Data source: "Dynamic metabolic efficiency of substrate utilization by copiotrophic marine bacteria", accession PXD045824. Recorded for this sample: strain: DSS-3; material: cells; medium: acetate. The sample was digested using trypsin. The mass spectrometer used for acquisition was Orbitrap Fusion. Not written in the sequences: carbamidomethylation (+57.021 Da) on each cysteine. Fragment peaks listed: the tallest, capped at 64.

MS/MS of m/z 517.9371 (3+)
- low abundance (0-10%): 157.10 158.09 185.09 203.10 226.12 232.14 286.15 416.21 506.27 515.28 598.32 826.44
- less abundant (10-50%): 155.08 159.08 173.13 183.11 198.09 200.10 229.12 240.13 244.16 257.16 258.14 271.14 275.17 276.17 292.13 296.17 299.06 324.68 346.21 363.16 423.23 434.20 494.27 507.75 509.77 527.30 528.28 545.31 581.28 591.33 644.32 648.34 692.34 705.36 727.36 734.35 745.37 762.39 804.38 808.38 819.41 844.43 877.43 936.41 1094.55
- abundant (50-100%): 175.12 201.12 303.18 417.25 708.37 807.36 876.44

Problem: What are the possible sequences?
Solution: VTEKGETVYQAAQK [firm, 99%]

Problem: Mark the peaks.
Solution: 173.13 -> a2, 183.11 -> b2-H2O, 201.12 -> b2, 257.16 -> y2-H2O, 258.14 -> b5++, 271.14 -> QAA internal, 275.17 -> y2, 346.21 -> y3, 363.16 -> YQA internal, 416.21 -> TEKG internal, 417.25 -> y4, 434.20 -> YQAA internal, 515.28 -> b5, 528.28 -> y5-NH3, 545.31 -> y5, 644.32 -> b6, 708.37 -> y6, 727.36 -> b7-H2O, 745.37 -> b7, 826.44 -> b8-H2O, 844.43 -> b8, 1094.55 -> y10
Another precursor seems to contribute: GTGGGGGPAFTR (2+, m/z 517.75): 159.08 -> b2, 175.12 -> y1, 276.17 -> y2, 423.23 -> y3, 494.27 -> y4, 591.33 -> y5, 648.34 -> y6, 705.36 -> y7, 762.39 -> y8, 819.41 -> y9